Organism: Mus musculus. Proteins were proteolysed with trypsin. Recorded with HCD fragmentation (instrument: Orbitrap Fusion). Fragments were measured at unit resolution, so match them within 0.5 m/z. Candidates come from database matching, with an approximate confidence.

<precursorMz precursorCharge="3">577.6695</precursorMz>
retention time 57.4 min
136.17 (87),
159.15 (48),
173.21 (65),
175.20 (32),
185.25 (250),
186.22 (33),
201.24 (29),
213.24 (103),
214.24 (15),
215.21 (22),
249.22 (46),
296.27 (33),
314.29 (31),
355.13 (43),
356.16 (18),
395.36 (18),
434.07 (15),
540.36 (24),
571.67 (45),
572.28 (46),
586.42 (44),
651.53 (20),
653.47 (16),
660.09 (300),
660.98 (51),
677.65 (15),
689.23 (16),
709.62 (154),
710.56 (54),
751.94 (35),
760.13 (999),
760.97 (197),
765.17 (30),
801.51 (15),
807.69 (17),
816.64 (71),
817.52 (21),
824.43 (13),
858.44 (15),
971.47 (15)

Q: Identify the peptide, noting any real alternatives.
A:
  VITVFNSAQRLEVVR, very strong, 99%

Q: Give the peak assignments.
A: [(760.13, "y(13)++"), (660.09, "y(11)++"), (185.25, "a(2)"), (709.62, "y(12)++"), (213.24, "b(2)"), (816.64, "y(14)++"), (586.42, "y(10)++"), (296.27, "b(3)-H2O"), (175.20, "y(1)"), (314.29, "b(3)")]